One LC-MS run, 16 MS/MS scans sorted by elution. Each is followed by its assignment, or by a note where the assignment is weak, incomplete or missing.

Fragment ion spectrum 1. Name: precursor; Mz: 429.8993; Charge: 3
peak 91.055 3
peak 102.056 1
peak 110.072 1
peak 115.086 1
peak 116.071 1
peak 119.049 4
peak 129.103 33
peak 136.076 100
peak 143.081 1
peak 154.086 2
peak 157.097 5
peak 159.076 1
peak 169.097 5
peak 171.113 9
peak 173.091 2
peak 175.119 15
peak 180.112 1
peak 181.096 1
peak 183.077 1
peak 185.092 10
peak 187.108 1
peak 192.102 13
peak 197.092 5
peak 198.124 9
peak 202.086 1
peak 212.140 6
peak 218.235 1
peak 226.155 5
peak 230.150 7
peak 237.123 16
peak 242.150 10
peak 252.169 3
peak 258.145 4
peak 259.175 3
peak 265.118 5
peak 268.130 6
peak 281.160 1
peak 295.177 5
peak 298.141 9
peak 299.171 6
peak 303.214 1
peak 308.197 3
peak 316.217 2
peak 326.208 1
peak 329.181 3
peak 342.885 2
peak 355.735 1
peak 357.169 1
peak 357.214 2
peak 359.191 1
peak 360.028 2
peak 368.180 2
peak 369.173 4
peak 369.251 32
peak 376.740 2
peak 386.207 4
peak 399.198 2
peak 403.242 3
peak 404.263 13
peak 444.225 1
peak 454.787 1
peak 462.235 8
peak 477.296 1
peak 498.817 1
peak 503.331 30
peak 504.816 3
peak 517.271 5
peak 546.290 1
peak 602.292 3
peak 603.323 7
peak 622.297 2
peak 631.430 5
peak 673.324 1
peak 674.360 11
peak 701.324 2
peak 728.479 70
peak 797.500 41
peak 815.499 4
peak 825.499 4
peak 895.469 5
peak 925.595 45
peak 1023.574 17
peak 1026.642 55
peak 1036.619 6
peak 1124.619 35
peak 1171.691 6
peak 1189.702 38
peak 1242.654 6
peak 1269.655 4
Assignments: nothing assigned
Candidates, best first: unidentified

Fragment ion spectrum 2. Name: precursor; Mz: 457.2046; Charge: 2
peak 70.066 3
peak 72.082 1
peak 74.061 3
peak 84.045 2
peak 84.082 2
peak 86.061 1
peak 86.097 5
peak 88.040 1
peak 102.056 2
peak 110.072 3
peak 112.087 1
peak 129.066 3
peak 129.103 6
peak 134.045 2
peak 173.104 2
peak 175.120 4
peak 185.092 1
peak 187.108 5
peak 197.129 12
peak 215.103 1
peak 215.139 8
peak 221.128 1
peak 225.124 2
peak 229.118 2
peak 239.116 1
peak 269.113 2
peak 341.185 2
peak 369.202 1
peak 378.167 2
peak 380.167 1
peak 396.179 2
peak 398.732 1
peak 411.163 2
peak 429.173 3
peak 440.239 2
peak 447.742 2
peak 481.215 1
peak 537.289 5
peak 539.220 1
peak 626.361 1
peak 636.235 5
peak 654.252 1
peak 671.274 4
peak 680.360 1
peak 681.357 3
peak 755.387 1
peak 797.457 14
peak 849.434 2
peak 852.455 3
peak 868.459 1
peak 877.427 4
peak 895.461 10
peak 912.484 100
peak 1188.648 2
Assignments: 134.05 y1, 429.17 y4, 671.27 y6, 411.16 y4-H2O, 539.22 y5-H2O, 654.25 y6-NH3, 225.12 b2-H2O, 102.06 a1, 215.14 a2, 74.06 T immonium, 84.05 E-H2O immonium, 86.10 L/I immonium, 88.04 D immonium, 110.07 H immonium
Candidates, best first:
- EINQHTGD (confidence 65%)
- anything else (confidence 35%)

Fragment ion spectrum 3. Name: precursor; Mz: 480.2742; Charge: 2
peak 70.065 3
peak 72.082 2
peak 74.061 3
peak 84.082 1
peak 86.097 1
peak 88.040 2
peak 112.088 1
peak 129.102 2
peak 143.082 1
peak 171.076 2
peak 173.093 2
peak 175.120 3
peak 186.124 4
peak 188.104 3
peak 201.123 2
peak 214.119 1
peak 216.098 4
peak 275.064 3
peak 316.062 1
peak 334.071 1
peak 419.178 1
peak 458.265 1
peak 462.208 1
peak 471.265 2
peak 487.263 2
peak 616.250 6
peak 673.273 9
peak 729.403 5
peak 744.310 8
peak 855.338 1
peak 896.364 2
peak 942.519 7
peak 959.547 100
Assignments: 175.12 y1, 214.12 b2, 729.40 y7-NH3, 186.12 a2, 471.27 p-H2O^2+, 72.08 V immonium, 74.06 T immonium, 112.09 R-NH3 immonium
Candidates, best first:
- NVTSRVAGR (confidence 35%)
- anything else (confidence 65%)

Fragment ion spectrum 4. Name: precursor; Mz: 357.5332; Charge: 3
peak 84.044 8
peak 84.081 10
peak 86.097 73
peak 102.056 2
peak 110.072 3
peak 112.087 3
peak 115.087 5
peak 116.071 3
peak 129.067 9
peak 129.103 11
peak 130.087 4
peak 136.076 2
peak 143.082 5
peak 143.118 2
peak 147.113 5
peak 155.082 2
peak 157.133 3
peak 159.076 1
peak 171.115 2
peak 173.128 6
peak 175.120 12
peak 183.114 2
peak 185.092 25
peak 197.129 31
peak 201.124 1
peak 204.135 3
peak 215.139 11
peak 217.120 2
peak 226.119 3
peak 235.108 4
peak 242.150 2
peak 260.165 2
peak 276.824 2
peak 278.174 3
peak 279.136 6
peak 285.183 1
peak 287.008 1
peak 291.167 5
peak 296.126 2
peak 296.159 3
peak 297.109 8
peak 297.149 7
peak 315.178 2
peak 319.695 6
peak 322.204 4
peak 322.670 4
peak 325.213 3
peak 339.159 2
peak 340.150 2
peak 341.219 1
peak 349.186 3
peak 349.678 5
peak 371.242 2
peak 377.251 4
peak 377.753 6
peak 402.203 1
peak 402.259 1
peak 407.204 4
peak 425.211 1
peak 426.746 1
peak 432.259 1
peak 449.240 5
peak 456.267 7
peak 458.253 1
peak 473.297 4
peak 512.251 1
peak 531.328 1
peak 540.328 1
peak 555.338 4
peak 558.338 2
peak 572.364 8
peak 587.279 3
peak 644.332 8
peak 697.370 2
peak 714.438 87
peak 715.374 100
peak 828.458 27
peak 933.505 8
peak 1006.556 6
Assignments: nothing assigned
Candidates, best first: no reliable match

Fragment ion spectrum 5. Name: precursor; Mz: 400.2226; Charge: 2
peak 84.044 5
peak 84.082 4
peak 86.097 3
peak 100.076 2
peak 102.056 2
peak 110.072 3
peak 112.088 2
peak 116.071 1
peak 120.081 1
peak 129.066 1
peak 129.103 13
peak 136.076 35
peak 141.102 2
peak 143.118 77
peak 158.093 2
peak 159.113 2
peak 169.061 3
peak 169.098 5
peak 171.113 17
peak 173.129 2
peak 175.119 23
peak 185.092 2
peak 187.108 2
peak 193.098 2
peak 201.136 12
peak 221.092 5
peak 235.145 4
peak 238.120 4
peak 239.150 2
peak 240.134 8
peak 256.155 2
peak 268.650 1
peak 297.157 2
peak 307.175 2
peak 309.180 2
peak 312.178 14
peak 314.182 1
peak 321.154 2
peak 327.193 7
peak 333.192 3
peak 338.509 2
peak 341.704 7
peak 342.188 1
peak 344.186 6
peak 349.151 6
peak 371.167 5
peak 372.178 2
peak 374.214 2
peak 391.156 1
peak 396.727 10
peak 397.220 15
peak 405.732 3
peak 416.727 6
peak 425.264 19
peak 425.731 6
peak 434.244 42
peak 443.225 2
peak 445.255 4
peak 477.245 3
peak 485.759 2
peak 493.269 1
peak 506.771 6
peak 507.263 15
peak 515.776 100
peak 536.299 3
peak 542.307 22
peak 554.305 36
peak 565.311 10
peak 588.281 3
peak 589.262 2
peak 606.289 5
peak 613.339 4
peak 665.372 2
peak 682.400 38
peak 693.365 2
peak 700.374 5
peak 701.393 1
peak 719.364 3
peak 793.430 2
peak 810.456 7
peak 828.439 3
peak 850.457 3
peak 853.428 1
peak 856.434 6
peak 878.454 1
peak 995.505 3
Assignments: nothing assigned
Candidates, best first: no confident match

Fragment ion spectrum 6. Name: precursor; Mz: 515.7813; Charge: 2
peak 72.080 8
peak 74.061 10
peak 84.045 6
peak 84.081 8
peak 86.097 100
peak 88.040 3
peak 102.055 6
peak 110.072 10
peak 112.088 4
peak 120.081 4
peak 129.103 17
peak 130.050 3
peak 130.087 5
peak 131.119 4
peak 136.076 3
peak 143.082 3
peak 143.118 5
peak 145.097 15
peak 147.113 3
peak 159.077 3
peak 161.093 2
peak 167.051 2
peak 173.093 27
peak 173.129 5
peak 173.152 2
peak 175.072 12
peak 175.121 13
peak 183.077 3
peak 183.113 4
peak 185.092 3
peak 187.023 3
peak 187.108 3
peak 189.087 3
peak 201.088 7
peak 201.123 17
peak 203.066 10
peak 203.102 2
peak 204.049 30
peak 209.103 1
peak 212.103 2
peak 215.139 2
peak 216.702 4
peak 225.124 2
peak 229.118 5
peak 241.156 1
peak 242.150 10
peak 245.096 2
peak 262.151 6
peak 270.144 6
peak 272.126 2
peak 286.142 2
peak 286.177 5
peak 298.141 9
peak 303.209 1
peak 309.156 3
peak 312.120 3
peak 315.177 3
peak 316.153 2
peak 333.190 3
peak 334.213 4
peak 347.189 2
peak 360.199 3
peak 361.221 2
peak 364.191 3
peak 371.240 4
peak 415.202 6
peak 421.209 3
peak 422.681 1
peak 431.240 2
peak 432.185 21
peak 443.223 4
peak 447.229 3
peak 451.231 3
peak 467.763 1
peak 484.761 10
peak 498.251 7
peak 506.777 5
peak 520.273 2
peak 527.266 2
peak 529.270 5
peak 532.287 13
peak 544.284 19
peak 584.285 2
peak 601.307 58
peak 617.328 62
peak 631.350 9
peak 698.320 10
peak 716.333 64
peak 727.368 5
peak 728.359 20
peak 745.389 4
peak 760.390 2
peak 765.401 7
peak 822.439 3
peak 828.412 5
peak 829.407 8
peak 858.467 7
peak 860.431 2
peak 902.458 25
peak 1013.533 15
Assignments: nothing assigned
Candidates, best first: unassigned

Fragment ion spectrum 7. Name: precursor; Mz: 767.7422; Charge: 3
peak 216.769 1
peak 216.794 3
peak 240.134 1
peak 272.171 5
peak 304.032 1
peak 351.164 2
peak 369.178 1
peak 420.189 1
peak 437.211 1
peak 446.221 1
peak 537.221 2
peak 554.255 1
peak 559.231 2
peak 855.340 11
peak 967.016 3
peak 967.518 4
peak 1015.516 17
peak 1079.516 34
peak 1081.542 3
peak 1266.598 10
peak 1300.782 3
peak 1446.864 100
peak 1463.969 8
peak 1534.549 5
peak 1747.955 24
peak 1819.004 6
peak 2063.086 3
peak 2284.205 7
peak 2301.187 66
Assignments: 1446.86 y13, 1747.96 y16, 1819.00 y17, 967.02 y18^2+, 240.13 b2, 369.18 b3, 554.26 b5, 855.34 b8, 351.16 b3-H2O, 537.22 b5-NH3, 967.52 y18^2+ iso1
Candidates, best first:
- (pyro)-QKENAGEDPGLARQAPKPRKQ (confidence 90%)

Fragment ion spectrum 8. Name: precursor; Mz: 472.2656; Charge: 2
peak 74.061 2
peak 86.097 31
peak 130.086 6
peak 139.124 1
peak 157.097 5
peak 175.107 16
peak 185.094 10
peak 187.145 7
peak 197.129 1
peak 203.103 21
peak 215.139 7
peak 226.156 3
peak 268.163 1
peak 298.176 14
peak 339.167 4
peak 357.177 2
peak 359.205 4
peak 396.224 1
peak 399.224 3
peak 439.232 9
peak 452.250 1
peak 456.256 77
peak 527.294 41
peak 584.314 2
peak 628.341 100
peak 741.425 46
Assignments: nothing assigned
Candidates, best first: none found

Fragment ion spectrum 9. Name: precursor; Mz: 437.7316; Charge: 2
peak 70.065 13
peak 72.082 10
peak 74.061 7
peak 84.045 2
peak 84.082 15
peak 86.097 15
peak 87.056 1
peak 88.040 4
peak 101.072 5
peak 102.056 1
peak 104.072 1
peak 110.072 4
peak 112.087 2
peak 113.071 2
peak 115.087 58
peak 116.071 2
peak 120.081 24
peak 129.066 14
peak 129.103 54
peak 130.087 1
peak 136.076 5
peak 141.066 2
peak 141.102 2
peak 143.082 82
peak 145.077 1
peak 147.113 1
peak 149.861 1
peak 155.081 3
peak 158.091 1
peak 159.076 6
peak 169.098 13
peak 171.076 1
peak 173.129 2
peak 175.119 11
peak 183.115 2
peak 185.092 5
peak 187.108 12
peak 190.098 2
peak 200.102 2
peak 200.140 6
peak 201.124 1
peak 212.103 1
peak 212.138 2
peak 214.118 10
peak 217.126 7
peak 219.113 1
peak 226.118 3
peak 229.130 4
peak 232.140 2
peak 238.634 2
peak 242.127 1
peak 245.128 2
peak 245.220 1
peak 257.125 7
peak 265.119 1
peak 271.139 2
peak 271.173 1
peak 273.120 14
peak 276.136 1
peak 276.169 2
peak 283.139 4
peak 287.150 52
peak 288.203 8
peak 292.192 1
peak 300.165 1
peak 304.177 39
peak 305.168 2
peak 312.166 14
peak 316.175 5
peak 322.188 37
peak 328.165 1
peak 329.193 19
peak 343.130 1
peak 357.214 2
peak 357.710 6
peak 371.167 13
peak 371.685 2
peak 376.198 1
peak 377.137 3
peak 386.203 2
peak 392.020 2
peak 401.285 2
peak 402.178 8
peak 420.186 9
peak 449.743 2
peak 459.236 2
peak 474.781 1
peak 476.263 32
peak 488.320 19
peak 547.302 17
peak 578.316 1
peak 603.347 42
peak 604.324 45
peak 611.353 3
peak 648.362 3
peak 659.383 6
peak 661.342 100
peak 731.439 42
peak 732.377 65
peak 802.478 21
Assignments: 232.14 y2, 329.19 y3, 476.26 y4, 547.30 y5, 604.32 y6, 661.34 y7, 732.38 y8, 143.08 b2, 214.12 b3, 271.14 b4, 328.17 b5, 312.17 y3-NH3, 459.24 y4-NH3, 115.09 a2, 300.17 a5, 101.07 internal-AG-CO, 129.07 internal-AG, 200.10 internal-AAG, 219.11 internal-AF, 245.13 internal-FP, 257.13 internal-AAGG, 276.14 internal-GAF, 70.07 P immonium, 112.09 R-NH3 immonium, 120.08 F immonium
Candidates, best first:
- AAAGGAFPRG (confidence 95%)

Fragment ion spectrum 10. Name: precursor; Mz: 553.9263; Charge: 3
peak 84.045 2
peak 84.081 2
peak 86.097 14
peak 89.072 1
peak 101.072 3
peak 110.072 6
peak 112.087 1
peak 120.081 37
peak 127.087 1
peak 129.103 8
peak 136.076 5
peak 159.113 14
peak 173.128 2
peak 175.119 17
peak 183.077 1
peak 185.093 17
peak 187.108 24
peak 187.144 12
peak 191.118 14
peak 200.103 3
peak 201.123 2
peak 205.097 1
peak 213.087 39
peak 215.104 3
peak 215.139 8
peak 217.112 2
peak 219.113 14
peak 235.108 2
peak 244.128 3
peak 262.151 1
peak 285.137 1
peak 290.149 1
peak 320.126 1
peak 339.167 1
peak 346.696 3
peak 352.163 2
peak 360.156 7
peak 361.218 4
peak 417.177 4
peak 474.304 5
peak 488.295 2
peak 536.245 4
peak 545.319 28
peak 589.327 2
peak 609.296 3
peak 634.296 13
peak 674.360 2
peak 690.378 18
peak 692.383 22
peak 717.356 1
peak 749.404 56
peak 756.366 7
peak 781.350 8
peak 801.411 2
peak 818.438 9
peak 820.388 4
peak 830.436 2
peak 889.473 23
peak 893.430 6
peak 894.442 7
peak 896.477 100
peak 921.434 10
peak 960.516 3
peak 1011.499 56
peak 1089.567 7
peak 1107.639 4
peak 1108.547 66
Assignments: nothing assigned
Candidates, best first: no reliable match
Part of the spectrum fits: PDFGFGGQKR [z=2] - 175.12 y1, 213.09 b2, 360.16 b3, 417.18 b4, 488.30 y4, 545.32 y5, 692.38 y6, 749.40 y7, 896.48 y8, 1011.50 y9

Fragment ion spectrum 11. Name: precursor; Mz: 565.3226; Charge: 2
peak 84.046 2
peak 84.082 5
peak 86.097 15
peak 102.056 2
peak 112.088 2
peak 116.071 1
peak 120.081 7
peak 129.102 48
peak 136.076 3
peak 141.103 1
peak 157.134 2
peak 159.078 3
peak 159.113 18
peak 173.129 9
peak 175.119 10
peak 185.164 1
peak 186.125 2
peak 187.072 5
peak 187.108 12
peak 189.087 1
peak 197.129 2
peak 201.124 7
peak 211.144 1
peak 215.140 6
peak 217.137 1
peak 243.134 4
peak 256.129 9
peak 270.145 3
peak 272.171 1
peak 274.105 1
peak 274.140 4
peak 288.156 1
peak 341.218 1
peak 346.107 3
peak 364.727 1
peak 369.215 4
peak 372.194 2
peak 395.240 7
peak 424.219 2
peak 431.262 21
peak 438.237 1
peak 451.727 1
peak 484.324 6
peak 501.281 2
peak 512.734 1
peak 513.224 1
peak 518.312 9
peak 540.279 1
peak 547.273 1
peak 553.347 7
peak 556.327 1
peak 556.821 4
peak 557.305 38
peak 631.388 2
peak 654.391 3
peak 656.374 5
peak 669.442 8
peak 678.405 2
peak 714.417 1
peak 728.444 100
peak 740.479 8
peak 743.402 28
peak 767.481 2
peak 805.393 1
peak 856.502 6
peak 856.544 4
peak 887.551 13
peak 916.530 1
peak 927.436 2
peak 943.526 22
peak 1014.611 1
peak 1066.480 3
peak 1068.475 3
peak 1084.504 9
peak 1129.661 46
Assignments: 175.12 y1, 518.31 y4, 631.39 y5, 728.44 y6, 364.73 y6^2+, 856.54 y7, 1014.61 y9, 187.07 b2, 274.11 b3, 501.28 y4-NH3, 159.08 a2, 84.08 K-NH3 immonium, 86.10 L/I immonium, 112.09 R-NH3 immonium, 120.08 F immonium
Candidates, best first:
- DASKPLPVFR (confidence 90%)
Likely also present: ELFAGKPVLR [z=2] - 243.13 b2, 484.32 y4, 669.44 y6, 740.48 y7, 887.55 y8

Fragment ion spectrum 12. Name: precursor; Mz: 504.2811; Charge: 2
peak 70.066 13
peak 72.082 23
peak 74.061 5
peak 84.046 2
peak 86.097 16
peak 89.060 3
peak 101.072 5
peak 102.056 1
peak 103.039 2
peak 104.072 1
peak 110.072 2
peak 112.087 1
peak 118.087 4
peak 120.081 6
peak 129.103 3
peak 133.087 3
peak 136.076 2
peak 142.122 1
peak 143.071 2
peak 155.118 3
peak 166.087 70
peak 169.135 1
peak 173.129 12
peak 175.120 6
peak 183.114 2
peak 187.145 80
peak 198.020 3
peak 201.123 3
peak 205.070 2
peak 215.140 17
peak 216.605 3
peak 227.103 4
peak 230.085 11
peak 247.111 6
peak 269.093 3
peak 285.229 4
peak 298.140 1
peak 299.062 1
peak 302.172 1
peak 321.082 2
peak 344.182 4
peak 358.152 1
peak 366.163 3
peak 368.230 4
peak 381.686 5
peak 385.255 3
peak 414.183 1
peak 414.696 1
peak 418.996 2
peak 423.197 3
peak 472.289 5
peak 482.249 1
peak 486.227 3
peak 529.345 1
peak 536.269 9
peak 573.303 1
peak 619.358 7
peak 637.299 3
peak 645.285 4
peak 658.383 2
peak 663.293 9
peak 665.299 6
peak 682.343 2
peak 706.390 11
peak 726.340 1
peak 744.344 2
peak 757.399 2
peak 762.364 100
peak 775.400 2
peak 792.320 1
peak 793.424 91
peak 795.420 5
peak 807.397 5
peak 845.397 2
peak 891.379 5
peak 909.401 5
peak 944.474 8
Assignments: 385.26 y3, 472.29 y4, 619.36 y5, 706.39 y6, 793.42 y7, 215.14 b2, 302.17 b3, 536.27 b5, 368.23 y3-NH3, 74.06 a1, 187.15 a2, 173.13 internal-IS-CO, 183.11 internal-IS-H2O, 201.12 internal-IS, 70.07 P immonium, 86.10 L/I immonium, 112.09 R-NH3 immonium, 120.08 F immonium
Candidates, best first:
- TISSFSPRL (confidence 75%)
- anything else (confidence 25%)

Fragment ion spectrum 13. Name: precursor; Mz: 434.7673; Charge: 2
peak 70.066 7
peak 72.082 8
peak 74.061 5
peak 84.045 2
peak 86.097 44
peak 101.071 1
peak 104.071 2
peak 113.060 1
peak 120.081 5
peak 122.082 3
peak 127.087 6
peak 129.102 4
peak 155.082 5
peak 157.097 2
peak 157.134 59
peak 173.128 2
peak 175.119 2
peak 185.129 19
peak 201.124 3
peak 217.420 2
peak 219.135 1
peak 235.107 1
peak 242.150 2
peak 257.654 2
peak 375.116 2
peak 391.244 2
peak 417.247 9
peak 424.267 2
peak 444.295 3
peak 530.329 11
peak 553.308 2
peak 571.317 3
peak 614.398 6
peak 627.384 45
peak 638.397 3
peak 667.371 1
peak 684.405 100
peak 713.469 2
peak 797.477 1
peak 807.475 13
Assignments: 417.25 y3, 530.33 y4, 627.38 y5, 684.41 y6, 185.13 b2, 242.15 b3, 157.13 a2, 127.09 internal-GP-CO, 155.08 internal-GP, 424.27 internal-GPIR, 70.07 P immonium, 84.05 E-H2O immonium, 86.10 L/I immonium
Candidates, best first:
- ALGPIREL (confidence 85%)
- anything else (confidence 15%)

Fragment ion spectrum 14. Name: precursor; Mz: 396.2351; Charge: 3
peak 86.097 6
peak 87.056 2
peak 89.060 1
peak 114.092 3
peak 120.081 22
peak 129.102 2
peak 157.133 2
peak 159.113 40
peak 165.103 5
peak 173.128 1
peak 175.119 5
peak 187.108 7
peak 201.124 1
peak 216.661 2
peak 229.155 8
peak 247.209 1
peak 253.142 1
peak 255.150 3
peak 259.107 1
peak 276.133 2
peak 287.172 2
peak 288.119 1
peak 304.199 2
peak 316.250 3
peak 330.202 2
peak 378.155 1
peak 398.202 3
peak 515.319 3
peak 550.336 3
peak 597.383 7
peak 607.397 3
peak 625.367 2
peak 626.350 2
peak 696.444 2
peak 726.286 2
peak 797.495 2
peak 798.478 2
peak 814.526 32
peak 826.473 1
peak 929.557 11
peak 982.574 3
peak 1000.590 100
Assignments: 175.12 y1, 814.53 y7, 929.56 y8, 1000.59 y9, 550.34 y10^2+, 187.11 b2, 597.38 y5-NH3, 696.44 y6-NH3, 797.50 y7-NH3, 982.57 y9-H2O, 159.11 a2, 173.13 internal-TV-CO, 201.12 internal-TV, 288.12 internal-ADT, 86.10 L/I immonium
Candidates, best first:
- SVADTVARVLR (confidence 85%)
- anything else (confidence 15%)

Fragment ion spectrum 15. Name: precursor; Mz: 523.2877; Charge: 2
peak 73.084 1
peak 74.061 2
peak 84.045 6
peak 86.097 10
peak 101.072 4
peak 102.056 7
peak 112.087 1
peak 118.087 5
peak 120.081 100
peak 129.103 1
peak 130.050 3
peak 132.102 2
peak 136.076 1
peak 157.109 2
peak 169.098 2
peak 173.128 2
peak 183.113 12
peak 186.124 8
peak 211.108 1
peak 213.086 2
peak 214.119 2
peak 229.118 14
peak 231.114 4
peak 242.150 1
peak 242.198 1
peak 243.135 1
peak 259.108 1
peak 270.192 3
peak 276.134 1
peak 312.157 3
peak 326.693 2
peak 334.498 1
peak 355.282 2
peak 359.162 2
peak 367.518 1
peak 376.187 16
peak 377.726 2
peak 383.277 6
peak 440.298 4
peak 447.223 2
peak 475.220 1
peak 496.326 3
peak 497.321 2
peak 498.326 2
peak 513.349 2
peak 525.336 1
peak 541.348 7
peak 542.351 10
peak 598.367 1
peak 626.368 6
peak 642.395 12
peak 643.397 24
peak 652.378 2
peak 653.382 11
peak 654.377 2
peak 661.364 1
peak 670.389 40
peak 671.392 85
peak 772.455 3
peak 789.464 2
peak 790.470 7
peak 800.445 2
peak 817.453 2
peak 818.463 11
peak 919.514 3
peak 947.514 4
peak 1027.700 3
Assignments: nothing assigned
Candidates, best first: no peptide assigned

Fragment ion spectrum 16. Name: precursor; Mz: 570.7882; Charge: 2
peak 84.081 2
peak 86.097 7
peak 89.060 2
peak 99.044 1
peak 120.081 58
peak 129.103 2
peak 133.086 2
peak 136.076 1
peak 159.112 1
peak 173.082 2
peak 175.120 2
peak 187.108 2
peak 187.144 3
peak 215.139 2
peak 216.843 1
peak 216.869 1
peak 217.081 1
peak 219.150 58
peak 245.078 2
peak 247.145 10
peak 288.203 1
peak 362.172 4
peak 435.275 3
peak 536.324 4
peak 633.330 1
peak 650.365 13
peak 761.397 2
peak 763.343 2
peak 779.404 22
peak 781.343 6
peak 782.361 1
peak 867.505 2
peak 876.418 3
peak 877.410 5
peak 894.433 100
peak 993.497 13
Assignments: nothing assigned
Candidates, best first: no peptide assigned

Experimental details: The sample was taken from Homo sapiens. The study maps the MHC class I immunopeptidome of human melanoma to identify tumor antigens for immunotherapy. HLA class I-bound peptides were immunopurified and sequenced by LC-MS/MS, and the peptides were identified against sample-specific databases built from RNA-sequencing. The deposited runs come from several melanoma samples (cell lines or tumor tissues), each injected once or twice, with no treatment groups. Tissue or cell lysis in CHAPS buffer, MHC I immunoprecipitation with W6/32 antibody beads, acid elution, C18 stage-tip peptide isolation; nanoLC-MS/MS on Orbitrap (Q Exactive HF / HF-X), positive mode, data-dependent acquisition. Conditions of this sample: extract: MHC class I immunoprecipitated peptides. Measurement was carried out with no protease digestion.